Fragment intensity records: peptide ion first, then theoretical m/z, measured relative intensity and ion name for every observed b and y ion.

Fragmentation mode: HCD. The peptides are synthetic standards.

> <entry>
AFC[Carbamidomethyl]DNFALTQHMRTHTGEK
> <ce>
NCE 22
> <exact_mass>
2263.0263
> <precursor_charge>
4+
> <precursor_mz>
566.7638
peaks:
147.1128 / 3 "y1",
219.1128 / 17 "b2",
379.1435 / 4 "b3",
480.2400 / 5 "y8++",
480.2455 / 5 "y12+++",
503.9245 / 3 "y13+++",
548.7695 / 5 "y9++",
552.9473 / 3 "y14+++",
590.9617 / 3 "y15+++",
608.2133 / 4 "b5",
612.7988 / 4 "y10++",
629.3040 / 17 "y16+++",
663.3226 / 12 "y11++",
672.3311 / 3 "y6",
682.6475 / 100 "y17+++",
719.8646 / 16 "y12++",
731.6703 / 9 "y18+++",
755.3832 / 13 "y13++",
828.9174 / 2 "y14++",
885.9388 / 4 "y15++"

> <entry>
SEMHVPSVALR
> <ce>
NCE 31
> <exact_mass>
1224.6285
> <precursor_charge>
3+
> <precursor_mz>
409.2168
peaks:
175.1190 / 41 "y1",
180.1237 / 2 "y3++",
217.0819 / 15 "b2",
243.0943 / 2 "b4++",
288.2030 / 20 "y2",
321.7003 / 18 "y6++",
359.2401 / 83 "y3",
439.7640 / 1 "y8++",
458.3085 / 32 "y4",
485.1813 / 51 "b4",
545.3406 / 48 "y5",
584.2497 / 38 "b5",
642.3933 / 100 "y6",
681.3025 / 2 "b6",
741.4617 / 18 "y7",
768.3345 / 7 "b7",
878.5207 / 2 "y8"

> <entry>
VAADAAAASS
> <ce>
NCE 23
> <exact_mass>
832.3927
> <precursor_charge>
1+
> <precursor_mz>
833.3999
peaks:
171.1128 / 1 "b2",
193.0819 / 1 "y2",
242.1499 / 2 "b3",
264.1190 / 1 "y3",
335.1561 / 1 "y4",
357.1768 / 5 "b4",
406.1932 / 6 "y5",
428.2140 / 14 "b5",
477.2303 / 4 "y6",
499.2511 / 44 "b6",
570.2882 / 75 "b7",
592.2573 / 3 "y7",
641.3253 / 100 "b8",
663.2944 / 4 "y8",
728.3574 / 35 "b9",
734.3315 / 1 "y9"

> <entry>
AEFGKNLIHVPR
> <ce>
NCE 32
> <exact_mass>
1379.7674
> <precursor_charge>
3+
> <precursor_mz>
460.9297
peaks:
175.1190 / 18 "y1",
186.1237 / 13 "y3++",
201.0870 / 34 "b2",
254.6532 / 31 "y4++",
272.1717 / 50 "y2",
311.1952 / 4 "y5++",
348.1554 / 1 "b3",
367.7372 / 1 "y6++",
371.2401 / 40 "y3",
380.7030 / 1 "b7++",
405.1768 / 1 "b4",
424.7587 / 9 "y7++",
437.2451 / 3 "b8++",
488.8062 / 11 "y8++",
505.7745 / 2 "b9++",
508.2990 / 100 "y4",
517.3169 / 36 "y9++",
533.2719 / 3 "b5",
555.3087 / 1 "b10++",
590.8511 / 43 "y10++",
621.3831 / 32 "y5",
647.3148 / 8 "b6",
655.3724 / 4 "y11++",
734.4672 / 18 "y6",
760.3988 / 15 "b7",
848.5101 / 23 "y7",
873.4828 / 4 "b8",
976.6050 / 1 "y8",
1033.6265 / 2 "y9"

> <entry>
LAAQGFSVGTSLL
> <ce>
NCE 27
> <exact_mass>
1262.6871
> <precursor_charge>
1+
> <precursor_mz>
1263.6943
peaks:
185.1284 / 8 "b2",
245.1860 / 3 "y2",
256.1656 / 6 "b3",
332.2180 / 5 "y3",
384.2242 / 29 "b4",
433.2657 / 6 "y4",
441.2456 / 18 "b5",
490.2871 / 21 "y5",
588.3140 / 75 "b6",
589.3555 / 45 "y6",
675.3461 / 53 "b7",
676.3876 / 68 "y7",
774.4145 / 100 "b8",
823.4560 / 16 "y8",
831.4359 / 37 "b9",
880.4775 / 25 "y9",
932.4836 / 41 "b10",
1008.5360 / 24 "y10",
1019.5156 / 28 "b11",
1079.5731 / 29 "y11",
1132.5997 / 31 "b12",
1150.6102 / 3 "y12"